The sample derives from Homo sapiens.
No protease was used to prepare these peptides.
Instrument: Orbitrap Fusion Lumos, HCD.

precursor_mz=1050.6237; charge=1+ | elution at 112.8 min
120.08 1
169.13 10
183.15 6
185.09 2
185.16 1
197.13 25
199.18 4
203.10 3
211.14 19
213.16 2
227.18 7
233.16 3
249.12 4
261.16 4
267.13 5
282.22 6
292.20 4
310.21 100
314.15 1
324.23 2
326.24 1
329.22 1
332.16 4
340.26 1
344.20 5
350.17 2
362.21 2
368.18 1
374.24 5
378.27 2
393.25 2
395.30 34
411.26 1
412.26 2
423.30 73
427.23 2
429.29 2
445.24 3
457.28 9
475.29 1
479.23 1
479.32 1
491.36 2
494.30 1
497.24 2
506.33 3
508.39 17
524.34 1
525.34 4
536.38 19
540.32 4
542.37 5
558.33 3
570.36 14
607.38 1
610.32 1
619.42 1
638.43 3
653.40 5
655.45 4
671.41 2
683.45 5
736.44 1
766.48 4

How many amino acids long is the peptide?
Peptide length = 9 residues.

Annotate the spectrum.
y2 (267.13) | y3 (368.18) | b2 (211.14) | b3 (310.21) | b4 (423.30) | b5 (536.38) | b6 (683.45) | y2-18 (249.12) | y3-18 (350.17) | y4-18 (497.24) | y5-18 (610.32) | b7-18 (766.48) | a2 (183.15) | a3 (282.22) | a4 (395.30) | a5 (508.39) | a6 (655.45) | internal PV-28 (169.13) | internal TT-18 (185.09) | internal VI-28 (185.16) | internal PV (197.13) | internal II-28 (199.18) | internal TT (203.10) | internal VI (213.16) | internal II (227.18) | internal IF-28 (233.16) | internal IF (261.16) | internal VII (326.24) | internal IFT-18 (344.20) | internal IFT (362.21) | internal IIF (374.24) | internal IIFT (475.29) | internal PVIIF (570.36) | internal PVIIFT (671.41) | imm(F) (120.08)

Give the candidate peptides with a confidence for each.
LPVIIFTTF
ID confidence: 98%

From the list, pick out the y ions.
y2 and y3.

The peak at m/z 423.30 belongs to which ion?
That's b4 at m/z 423.30, in other words the first 4 residues (LPVI), charge 1+.

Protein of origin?
V-type proton ATPase subunit e 2 (ATP6V0E2, Q8NHE4), residues 8 to 16.